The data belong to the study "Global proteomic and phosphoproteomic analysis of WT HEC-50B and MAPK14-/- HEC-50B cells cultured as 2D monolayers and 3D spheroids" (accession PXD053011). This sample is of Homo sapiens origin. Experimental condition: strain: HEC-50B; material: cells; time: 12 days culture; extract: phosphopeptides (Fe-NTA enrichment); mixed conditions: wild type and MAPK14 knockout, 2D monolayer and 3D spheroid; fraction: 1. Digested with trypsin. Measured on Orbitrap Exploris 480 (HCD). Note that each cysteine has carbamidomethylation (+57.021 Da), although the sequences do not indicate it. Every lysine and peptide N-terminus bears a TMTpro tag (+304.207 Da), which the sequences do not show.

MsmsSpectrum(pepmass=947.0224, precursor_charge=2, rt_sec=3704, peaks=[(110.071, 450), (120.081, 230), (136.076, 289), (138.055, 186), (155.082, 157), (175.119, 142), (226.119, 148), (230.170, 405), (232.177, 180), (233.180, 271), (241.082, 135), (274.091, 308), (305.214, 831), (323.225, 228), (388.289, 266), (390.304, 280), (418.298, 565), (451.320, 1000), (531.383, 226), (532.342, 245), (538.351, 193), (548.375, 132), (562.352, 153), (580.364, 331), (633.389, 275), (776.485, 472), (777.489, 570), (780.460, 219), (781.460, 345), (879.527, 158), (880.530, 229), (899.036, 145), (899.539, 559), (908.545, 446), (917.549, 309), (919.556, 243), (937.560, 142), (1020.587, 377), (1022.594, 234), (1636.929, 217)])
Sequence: INTFVGT(+79.97)PVEK (0.99)
Explained intensity: 39%; Bonds covered: 8 of 10; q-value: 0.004; Source protein: Proliferation marker protein Ki-67 (MKI67, P46013); Residues: 1917-1927; Species: Homo sapiens; Neutral mass: 1892.030 Da; Specificity: one end was not made by the enzyme
Fragment assignments: 451.320: y_1; 580.364: y_2; 776.485: y_4; 418.298: b_1; 532.342: b_2; 633.389: b_3; 780.460: b_4; 879.527: b_5; 562.352: y_2-H2O; 390.304: a_1; 120.081: immonium F; 305.214: intact tag